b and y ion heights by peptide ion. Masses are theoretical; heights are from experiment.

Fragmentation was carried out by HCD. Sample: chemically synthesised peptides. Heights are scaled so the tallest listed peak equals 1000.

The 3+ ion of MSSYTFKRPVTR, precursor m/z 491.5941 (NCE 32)
175.119 70 "y(1)"
219.080 60 "b(2)"
452.280 40 "y(7)(2+)"
472.288 60 "y(4)"
502.804 130 "y(8)(2+)"
584.335 150 "y(9)(2+)"
627.851 560 "y(10)(2+)"
671.367 1000 "y(11)(2+)"

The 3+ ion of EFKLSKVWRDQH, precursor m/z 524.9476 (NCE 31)
156.077 1000 "y(1)"
277.118 37 "b(2)"
284.135 148 "y(2)"
371.175 37 "y(5)(2+)"
420.709 148 "y(6)(2+)"
484.757 111 "y(7)(2+)"
528.273 519 "y(8)(2+)"
555.263 74 "y(4)"
584.815 629 "y(9)(2+)"
645.354 259 "b(10)(2+)"
648.862 444 "y(10)(2+)"
709.383 185 "b(11)(2+)"
722.396 74 "y(11)(2+)"
741.343 222 "y(5)"
840.411 111 "y(6)"

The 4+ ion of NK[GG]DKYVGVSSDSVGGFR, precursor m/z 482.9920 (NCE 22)
175.119 10 "y(1)"
190.108 20 "y(3)(2+)"
218.619 60 "y(4)(2+)"
268.153 40 "y(5)(2+)"
322.187 40 "y(2)"
357.188 20 "b(2)"
379.209 90 "y(3)"
431.725 30 "b(6)(2+)"
436.230 1000 "y(4)"
460.235 20 "b(7)(2+)"
465.556 30 "b(12)(3+)"
509.769 50 "b(8)(2+)"
535.299 70 "y(5)"
553.285 50 "b(9)(2+)"
596.801 20 "b(10)(2+)"
600.310 10 "b(4)"
622.331 30 "y(6)"
654.315 210 "b(11)(2+)"
697.831 520 "b(12)(2+)"
747.365 10 "b(13)(2+)"
763.373 20 "b(5)"
862.442 30 "b(6)"
919.463 10 "b(7)"
1018.532 40 "b(8)"

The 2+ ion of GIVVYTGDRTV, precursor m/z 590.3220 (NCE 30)
118.086 30 "y(1)"
171.113 250 "b(2)"
219.134 10 "y(2)"
270.181 670 "b(3)"
369.250 130 "b(4)"
375.235 50 "y(3)"
406.201 40 "y(7)(2+)"
490.262 30 "y(4)"
532.313 20 "b(5)"
547.283 280 "y(5)"
633.361 10 "b(6)"
648.331 470 "y(6)"
811.394 1000 "y(7)"
910.463 510 "y(8)"
961.510 10 "b(9)"
1009.531 150 "y(9)"